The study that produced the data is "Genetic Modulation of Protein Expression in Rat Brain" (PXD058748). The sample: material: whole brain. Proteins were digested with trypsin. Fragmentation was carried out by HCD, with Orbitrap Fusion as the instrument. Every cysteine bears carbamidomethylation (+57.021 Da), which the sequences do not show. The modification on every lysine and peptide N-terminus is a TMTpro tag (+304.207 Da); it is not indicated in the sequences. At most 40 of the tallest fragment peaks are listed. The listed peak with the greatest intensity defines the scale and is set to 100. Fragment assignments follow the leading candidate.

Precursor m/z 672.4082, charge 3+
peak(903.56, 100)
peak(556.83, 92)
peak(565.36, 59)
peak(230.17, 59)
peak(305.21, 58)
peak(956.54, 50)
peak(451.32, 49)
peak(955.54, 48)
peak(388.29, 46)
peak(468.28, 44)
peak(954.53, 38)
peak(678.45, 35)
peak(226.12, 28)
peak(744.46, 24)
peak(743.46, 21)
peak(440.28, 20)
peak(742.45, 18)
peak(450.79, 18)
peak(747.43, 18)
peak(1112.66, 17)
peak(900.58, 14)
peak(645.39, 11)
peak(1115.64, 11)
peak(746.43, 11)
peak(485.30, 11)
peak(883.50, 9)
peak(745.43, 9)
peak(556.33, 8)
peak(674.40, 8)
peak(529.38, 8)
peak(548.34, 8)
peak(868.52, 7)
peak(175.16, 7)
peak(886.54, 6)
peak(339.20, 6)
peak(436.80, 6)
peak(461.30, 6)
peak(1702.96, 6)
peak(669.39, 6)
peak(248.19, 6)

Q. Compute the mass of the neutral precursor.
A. (m/z − 1.00728) × 3 = 2014.203 Da.

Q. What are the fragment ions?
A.
m/z 226.12: int PQ
m/z 305.21: tag ion
m/z 339.20: int PQI
m/z 440.28: a1+
m/z 450.79: b2++
m/z 451.32: y1+
m/z 468.28: b1+
m/z 548.34: y2-NH3+
m/z 556.83: b4++
m/z 565.36: y2+
m/z 645.39: int KPD
m/z 669.39: b6++
m/z 678.45: y3+
m/z 886.54: y5-NH3+
m/z 900.58: b2+
m/z 903.56: y5+
m/z 1112.66: b4+
m/z 1115.64: y7+

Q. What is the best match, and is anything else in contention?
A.
- YKPDPQINK | secure